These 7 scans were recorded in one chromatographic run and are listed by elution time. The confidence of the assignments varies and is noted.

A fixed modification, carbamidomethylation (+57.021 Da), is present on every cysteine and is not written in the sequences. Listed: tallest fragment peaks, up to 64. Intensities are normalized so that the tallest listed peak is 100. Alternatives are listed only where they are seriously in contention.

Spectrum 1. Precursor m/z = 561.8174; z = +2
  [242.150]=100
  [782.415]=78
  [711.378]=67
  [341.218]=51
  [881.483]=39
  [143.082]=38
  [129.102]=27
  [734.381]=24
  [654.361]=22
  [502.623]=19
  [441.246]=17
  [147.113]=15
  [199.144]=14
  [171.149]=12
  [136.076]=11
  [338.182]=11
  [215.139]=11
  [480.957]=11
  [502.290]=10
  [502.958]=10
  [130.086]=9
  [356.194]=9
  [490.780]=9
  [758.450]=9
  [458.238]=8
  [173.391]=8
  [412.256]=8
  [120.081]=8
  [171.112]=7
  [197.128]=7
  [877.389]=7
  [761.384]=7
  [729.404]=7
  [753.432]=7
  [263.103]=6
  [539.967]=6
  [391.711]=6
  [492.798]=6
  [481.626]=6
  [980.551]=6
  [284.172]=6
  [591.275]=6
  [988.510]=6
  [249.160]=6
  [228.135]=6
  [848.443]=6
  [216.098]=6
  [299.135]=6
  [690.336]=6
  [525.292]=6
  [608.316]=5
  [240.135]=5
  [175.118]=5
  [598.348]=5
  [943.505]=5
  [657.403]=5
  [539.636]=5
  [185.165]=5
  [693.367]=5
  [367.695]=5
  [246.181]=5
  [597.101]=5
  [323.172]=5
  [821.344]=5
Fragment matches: [(147.113, "y1 +K"), (284.172, "y2 +H"), (458.238, "y4 +SS"), (654.361, "y6 +PV"), (711.378, "y7 +G"), (356.194, "y7++"), (782.415, "y8 +A"), (391.711, "y8++"), (881.483, "y9 +V"), (441.246, "y9++"), (980.551, "y10 +V"), (490.780, "y10++"), (143.082, "b1 +[+43.0058]-V"), (242.150, "b2 +V"), (341.218, "b3 +V"), (412.256, "b4 +A"), (129.102, "y1-H2O"), (130.086, "y1-NH3"), (693.367, "y7-H2O"), (171.112, "internal-VA"), (171.149, "internal-VV-CO"), (197.128, "internal-PV"), (199.144, "internal-VV"), (228.135, "internal-VAG")]
Peptide candidates:
- [+43.0058]-VVVAGPVSSHK [0.90]
Modified residues: carbamylation on the N-terminus
Molecular formula: C49H83N15O15
Calculated mass: 1121.6193 Da
Precursor error: +0.8 ppm
Matched intensity: 66%
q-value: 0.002
Measured neutral mass: 1121.620 Da

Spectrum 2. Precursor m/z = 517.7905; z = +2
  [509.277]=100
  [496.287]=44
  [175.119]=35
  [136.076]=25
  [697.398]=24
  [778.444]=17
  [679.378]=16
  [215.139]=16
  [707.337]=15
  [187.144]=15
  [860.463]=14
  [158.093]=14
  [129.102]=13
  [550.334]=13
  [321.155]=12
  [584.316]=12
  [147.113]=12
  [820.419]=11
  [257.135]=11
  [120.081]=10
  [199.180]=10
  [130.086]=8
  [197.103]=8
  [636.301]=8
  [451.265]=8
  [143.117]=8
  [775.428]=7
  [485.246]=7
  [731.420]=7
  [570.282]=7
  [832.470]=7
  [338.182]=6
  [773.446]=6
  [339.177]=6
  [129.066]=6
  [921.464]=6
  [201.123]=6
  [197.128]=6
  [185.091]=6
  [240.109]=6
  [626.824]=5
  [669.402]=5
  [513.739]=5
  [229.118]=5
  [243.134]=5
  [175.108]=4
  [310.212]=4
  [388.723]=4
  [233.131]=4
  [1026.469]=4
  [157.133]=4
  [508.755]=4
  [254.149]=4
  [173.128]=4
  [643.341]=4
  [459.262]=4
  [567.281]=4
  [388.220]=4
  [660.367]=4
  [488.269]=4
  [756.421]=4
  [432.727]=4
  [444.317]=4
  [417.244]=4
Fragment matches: [(175.119, "y1 +R"), (338.182, "y2 +Y"), (451.265, "y3 +L"), (550.334, "y4 +V"), (679.378, "y5 +E"), (778.444, "y6 +V"), (257.135, "b2 +[+43.0058]-GR"), (485.246, "b4 +VE"), (584.316, "b5 +V"), (697.398, "b6 +L"), (860.463, "b7 +Y"), (158.093, "y1-NH3"), (321.155, "y2-NH3"), (459.262, "y7-NH3++"), (240.109, "b2-NH3"), (339.177, "b3-NH3"), (669.402, "a6"), (832.470, "a7"), (509.277, "prec-NH3++"), (201.123, "internal-VE-CO"), (229.118, "internal-VE"), (136.076, "immonium Y")]
Peptide candidates:
- [+43.0058]-GRVEVLYR [0.85]
Modified residues: carbamylation on the N-terminus
Molecular formula: C45H75N15O13
Calculated mass: 1033.5669 Da
Precursor error: -0.4 ppm
Matched intensity: 53%
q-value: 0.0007
Measured neutral mass: 1033.566 Da

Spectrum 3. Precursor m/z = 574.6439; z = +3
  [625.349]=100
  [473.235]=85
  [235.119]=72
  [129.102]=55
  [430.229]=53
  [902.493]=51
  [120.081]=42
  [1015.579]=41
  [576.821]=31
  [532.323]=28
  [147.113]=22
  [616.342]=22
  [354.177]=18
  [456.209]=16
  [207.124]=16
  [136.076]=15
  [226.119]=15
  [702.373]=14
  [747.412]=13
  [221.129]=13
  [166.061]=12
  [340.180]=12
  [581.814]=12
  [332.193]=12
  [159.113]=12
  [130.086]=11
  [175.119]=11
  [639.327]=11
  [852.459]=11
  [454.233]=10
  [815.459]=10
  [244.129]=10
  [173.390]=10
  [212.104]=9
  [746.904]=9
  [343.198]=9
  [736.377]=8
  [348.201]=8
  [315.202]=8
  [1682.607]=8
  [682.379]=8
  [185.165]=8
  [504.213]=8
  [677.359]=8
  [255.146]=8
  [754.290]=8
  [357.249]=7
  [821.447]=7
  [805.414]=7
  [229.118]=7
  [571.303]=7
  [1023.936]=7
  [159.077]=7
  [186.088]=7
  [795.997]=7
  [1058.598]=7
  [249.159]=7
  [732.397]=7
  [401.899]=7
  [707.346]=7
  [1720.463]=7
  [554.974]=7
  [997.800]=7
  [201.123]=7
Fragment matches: [(147.113, "y1 +K"), (332.193, "y3 +GQ"), (702.373, "y6 +EQL"), (815.459, "y7 +L"), (902.493, "y8 +S"), (1015.579, "y9 +L"), (576.821, "y10++ +H"), (625.349, "y11++ +P"), (746.904, "y13++ +KD"), (473.235, "b4"), (707.346, "b6 +PH"), (354.177, "b6++"), (454.233, "b8++ +LS"), (639.327, "b11++ +LEQ"), (129.102, "y1-H2O"), (130.086, "y1-NH3"), (616.342, "y11-H2O++"), (212.104, "b2-H2O"), (456.209, "b4-NH3"), (186.088, "internal-GQ"), (201.123, "internal-LS"), (207.124, "internal-PH-CO"), (235.119, "internal-PH"), (244.129, "internal-KD"), (343.198, "internal-VKD"), (348.201, "internal-PHL"), (677.359, "internal-PHLSLE"), (747.412, "y13++ isotope")]
Peptide candidates:
- [+43.0058]-SVKDPHLSLEQLGQK [0.85]
Modified residues: carbamylation on the N-terminus
Molecular formula: C74H124N22O25
Calculated mass: 1720.9108 Da
Precursor error: -0.5 ppm
Matched intensity: 62%
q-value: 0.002
Measured neutral mass: 1720.910 Da

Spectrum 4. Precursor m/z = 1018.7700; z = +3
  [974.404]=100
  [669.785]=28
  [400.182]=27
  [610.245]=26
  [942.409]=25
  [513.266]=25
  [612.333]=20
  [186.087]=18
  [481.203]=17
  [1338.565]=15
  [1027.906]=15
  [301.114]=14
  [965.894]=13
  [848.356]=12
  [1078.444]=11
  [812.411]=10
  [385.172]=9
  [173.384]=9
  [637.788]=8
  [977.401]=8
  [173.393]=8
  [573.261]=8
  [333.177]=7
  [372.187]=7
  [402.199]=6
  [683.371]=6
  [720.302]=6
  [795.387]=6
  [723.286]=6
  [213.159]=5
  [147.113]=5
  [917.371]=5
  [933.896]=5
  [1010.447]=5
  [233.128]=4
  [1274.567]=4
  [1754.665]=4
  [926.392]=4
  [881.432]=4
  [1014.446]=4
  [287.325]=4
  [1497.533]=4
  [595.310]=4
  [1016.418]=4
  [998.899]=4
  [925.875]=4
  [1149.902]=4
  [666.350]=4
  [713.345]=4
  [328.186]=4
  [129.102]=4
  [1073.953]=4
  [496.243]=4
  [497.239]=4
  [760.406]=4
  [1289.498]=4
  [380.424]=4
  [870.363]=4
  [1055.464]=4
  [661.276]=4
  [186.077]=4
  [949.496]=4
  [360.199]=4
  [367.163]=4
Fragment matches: [(147.113, "y1 +K"), (333.177, "y3 +GE"), (723.286, "y12++"), (1027.906, "y18++"), (186.087, "b2 +NA"), (301.114, "b3 +D"), (400.182, "b4 +V"), (513.266, "b5 +L"), (612.333, "b6 +V"), (683.371, "b7 +A"), (812.411, "b8 +E"), (129.102, "y1-H2O"), (496.243, "b5-NH3"), (595.310, "b6-NH3"), (666.350, "b7-NH3"), (795.387, "b8-NH3"), (881.432, "b9-H2O"), (372.187, "a4"), (328.186, "internal-DVL"), (481.203, "internal-PPGND"), (610.245, "internal-PPGNDE")]
Peptide candidates:
- NADVLVAESTPPGNDEP[+15.9949]YTEQM[+15.9949]GNCGEK [0.20]
- NADVLVAESTPP[+15.9949]GNDEPYTEQM[+15.9949]GNCGEK [0.15]
Measured neutral mass: 3053.288 Da

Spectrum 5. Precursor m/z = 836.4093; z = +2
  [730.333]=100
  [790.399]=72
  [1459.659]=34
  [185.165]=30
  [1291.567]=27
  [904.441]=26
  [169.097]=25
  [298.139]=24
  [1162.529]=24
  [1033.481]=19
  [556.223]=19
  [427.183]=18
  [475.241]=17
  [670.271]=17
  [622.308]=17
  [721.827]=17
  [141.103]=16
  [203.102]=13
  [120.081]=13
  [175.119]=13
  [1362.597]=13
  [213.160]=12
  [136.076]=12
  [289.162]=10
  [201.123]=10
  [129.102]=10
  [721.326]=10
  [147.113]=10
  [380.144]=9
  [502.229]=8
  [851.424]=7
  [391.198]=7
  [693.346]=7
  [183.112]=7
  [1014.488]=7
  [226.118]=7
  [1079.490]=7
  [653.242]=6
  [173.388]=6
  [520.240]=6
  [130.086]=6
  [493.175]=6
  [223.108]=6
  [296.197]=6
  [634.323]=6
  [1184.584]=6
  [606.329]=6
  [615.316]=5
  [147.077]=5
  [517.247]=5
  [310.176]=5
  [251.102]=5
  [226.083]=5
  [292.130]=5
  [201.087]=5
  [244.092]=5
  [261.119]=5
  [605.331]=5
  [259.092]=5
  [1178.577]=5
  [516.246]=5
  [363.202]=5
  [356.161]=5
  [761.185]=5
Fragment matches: [(175.119, "y1 +R"), (289.162, "y2 +N"), (475.241, "y3 +W"), (622.308, "y4 +F"), (693.346, "y5 +A"), (790.399, "y6 +P"), (904.441, "y7 +N"), (1033.481, "y8 +E"), (517.247, "y8++"), (1162.529, "y9 +E"), (1291.567, "y10 +E"), (1362.597, "y11 +A"), (1459.659, "y12 +P"), (730.333, "y12++"), (213.160, "b2 +VI"), (721.326, "y12-H2O++"), (721.827, "y12-NH3++"), (185.165, "a2"), (141.103, "internal-PA-CO"), (169.097, "internal-PA"), (201.087, "internal-AE"), (226.083, "internal-EN-H2O"), (244.092, "internal-EN"), (259.092, "internal-EE"), (298.139, "internal-PAE"), (427.183, "internal-PAEE"), (556.223, "internal-PAEEE"), (670.271, "internal-PAEEEN"), (120.081, "immonium F")]
Peptide candidates:
- VIPAEEENPAFWNR [0.99]
Modified residues: none
Molecular formula: C76H110N20O23
Calculated mass: 1670.8053 Da
Precursor error: -0.7 ppm
Matched intensity: 72%
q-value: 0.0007
Measured neutral mass: 1670.804 Da

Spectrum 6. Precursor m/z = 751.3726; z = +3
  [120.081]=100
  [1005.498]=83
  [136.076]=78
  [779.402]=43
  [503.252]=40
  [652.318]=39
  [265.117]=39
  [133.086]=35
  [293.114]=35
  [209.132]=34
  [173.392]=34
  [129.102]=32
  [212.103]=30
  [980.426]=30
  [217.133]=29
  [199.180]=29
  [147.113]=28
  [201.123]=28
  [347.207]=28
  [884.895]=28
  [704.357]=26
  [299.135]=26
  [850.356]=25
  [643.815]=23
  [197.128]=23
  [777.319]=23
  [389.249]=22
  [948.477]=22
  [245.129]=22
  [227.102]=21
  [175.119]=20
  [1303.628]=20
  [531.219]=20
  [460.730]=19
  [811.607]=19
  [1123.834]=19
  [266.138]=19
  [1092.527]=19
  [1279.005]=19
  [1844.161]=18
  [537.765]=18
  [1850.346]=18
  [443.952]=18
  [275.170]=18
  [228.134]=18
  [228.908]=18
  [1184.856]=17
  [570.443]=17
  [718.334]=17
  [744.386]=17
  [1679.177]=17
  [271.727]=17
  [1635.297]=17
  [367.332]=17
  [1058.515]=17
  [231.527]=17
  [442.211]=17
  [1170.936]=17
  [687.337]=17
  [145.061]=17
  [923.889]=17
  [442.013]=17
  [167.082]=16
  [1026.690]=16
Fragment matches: [(175.119, "y1 +R"), (389.249, "y3 +LT"), (779.402, "y6 +FQD"), (1005.498, "y8 +PE"), (503.252, "y8++"), (1092.527, "y9 +S"), (1303.628, "y11 +PN"), (652.318, "y11++"), (228.134, "b3 +LGG"), (704.357, "b7"), (948.477, "b9 +PF"), (537.765, "y9-H2O++"), (299.135, "internal-PNS"), (120.081, "immonium F")]
Peptide candidates:
- LGGFTEVPFPNSPEFQDLTR picked at isotope +1 [0.90]
Modified residues: none
Molecular formula: C103H151N25O32
Calculated mass: 2250.0957 Da
Matched intensity: 30%
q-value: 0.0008
Measured neutral mass: 2251.096 Da (M+1 peak)

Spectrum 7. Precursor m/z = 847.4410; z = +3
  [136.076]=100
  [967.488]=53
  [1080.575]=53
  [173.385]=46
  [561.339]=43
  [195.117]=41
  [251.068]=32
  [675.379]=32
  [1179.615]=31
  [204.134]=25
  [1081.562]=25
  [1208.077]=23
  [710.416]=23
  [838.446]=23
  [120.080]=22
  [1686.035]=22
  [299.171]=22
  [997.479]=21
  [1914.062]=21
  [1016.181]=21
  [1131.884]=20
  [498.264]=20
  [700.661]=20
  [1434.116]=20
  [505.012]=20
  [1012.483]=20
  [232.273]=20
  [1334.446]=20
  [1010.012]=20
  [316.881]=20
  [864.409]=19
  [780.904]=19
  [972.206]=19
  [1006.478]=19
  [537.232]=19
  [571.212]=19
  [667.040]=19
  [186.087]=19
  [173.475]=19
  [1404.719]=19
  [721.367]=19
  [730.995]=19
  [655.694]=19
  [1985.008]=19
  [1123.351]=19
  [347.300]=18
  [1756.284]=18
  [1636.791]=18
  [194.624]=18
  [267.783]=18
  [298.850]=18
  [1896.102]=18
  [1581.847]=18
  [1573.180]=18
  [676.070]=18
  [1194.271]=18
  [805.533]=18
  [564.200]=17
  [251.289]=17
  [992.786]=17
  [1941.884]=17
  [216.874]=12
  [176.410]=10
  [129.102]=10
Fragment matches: [(204.134, "y2 +GK"), (561.339, "y5 +PIF"), (675.379, "y6 +N"), (838.446, "y7 +Y"), (967.488, "y8 +E"), (1080.575, "y9 +I"), (186.087, "b2 +NA"), (299.171, "b3 +L"), (498.264, "b5 +QA"), (710.416, "b7 +LV"), (997.479, "b10 +DGD"), (129.102, "y1-H2O"), (1179.615, "b12-H2O"), (120.080, "immonium F"), (136.076, "immonium Y")]
Peptide candidates:
- NALQALVDGDLSYVIEYNPIFGK picked at isotope +1 [0.99]
Modified residues: none
Molecular formula: C117H179N27O36
Calculated mass: 2538.3006 Da
Matched intensity: 34%
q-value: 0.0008
Measured neutral mass: 2539.301 Da (M+1 peak)

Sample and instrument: Sample conditions: organism: human gut microbiota; material: fecal microbes (stool). Peptides were generated by digestion with trypsin. Peptides were fragmented with HCD and the spectra were recorded on Orbitrap Fusion.